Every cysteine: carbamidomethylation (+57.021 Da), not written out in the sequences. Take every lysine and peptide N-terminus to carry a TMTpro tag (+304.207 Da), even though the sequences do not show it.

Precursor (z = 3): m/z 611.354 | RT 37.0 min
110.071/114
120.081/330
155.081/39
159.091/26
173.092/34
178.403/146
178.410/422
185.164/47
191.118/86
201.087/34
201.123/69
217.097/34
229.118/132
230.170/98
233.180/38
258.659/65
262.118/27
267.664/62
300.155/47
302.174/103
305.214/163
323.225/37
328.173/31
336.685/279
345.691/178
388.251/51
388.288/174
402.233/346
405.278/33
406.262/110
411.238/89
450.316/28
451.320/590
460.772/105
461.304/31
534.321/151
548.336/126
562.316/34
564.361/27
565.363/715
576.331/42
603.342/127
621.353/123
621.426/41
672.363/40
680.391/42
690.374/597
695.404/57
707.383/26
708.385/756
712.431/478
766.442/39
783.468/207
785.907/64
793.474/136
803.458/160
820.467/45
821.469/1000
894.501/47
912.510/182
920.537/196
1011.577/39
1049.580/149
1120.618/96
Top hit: TQSSLVEAFNK
Estimated probability: 0.99
Elemental formula: C69[13C]14H136N16[15N]4O25 | Calculated monoisotopic mass: 1831.0337 Da | From protein: Zinc finger protein 687 (ZNF687, Q8N1G0) | Position in protein: 493-503
Peak labels:
120.081 F immonium
173.092 internal-EA-CO
201.087 internal-EA
201.123 internal-SL
229.118 internal-VE
262.118 internal-FN
300.155 internal-VEA
305.214 intact tag
406.262 b1
451.320 y1
534.321 b2
548.336 y2-NH3
565.363 y2
603.342 b3-H2O
621.353 b3
680.391 a4
690.374 b4-H2O
695.404 y3-NH3
708.385 b4
712.431 y3
766.442 y4-NH3
783.468 y4
793.474 a5
803.458 b5-H2O
821.469 b5
894.501 y5-H2O
912.510 y5
920.537 b6
1011.577 y6
1049.580 b7
1120.618 b8

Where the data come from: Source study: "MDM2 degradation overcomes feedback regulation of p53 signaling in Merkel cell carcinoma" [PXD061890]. The sample material stems from Homo sapiens. Digestion enzyme: trypsin. Peptides were fragmented with HCD and the spectra were recorded on Orbitrap Fusion Lumos.